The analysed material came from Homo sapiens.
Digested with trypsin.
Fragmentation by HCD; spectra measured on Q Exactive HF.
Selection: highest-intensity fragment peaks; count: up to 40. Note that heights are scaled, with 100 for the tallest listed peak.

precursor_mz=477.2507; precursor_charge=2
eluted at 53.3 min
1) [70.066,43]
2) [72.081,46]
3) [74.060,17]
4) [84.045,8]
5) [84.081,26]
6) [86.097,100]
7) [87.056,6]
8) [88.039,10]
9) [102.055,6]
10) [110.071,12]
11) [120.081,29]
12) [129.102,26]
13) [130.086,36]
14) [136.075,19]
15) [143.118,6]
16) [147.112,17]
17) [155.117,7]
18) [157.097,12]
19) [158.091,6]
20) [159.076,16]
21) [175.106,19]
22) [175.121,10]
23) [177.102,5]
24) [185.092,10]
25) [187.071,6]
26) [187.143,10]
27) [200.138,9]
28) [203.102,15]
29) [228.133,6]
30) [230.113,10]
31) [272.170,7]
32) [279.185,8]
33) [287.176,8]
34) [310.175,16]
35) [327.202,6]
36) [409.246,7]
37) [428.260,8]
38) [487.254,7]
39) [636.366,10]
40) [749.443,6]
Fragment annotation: y1+ +K (147.112), y2+ +Y (310.175), b2+ +KA (200.138), b3+ +S (287.176), y1-H2O+ (129.102), y1-NH3+ (130.086), imm E-H2O (84.045), imm K-NH3 (84.081), imm L/I (86.097), imm D (88.039), imm E (102.055), imm Y (136.075)
First choice: KASDLEYK (high, 85%); alternatively another sequence or form (very low, 15%)
Elemental formula: C42H68N10O15; Calculated monoisotopic mass: 952.4866 Da; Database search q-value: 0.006; Protein: U3 small nucleolar RNA-associated protein 6 homolog (UTP6, Q9NYH9); Position in protein: 36-43; Neutral mass: 952.487 Da